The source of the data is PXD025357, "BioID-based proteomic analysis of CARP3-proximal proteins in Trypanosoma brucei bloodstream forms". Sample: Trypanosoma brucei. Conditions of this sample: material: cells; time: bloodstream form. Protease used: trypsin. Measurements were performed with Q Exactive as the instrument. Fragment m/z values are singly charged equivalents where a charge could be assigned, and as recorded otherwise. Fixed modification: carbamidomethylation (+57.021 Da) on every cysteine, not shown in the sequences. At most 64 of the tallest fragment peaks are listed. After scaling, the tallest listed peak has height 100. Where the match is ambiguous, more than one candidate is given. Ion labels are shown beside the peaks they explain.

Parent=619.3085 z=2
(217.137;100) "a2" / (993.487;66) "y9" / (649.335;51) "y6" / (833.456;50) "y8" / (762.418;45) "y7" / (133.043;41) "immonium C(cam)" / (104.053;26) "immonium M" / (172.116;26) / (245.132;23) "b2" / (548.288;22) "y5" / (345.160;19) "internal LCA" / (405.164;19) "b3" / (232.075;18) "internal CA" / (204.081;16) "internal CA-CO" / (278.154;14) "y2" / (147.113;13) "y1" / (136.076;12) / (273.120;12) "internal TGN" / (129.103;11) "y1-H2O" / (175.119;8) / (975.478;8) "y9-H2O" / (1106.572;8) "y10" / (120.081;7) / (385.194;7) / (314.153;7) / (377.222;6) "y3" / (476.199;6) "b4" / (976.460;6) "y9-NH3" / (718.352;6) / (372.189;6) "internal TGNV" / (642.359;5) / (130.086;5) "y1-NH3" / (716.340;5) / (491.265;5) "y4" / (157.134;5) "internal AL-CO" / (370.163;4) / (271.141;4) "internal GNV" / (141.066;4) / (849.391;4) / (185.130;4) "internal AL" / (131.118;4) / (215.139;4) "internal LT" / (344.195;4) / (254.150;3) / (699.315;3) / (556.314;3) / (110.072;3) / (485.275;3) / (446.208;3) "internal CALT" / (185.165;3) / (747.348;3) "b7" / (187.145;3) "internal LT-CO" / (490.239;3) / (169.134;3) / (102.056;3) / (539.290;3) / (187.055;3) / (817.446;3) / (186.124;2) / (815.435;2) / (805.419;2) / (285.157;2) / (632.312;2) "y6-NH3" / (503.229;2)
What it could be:
1. MLCALTGNVMK 0.99
Intensity explained: 80%
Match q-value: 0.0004
Source protein: U-box domain-containing protein (Tb03.25B21.20, Q57XK6)
Organism: Trypanosoma brucei
Stretches of unproven order: none